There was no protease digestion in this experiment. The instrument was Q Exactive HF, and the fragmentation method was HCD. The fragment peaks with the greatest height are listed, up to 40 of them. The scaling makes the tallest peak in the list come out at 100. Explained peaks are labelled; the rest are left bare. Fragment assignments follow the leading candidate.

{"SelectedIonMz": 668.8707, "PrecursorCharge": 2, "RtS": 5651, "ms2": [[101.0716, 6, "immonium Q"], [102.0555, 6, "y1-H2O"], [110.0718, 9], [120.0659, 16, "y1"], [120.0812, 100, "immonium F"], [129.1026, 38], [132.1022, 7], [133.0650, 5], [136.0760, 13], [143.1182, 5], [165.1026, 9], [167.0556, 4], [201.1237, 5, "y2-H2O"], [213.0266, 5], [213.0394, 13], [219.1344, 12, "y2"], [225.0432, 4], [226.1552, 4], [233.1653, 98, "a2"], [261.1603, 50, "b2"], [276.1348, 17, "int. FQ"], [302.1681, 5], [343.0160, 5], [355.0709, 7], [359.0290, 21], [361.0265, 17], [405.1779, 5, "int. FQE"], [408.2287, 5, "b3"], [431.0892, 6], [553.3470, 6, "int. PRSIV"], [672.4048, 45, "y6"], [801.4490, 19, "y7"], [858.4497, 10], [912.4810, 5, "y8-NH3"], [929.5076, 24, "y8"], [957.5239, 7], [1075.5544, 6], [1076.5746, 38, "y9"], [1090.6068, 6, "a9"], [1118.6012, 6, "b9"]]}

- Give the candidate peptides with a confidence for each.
  FLFQEPRSIVT (99%)

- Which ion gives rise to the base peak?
  m/z 120.0812 is identified as immonium F, representing the immonium ion of phenylalanine.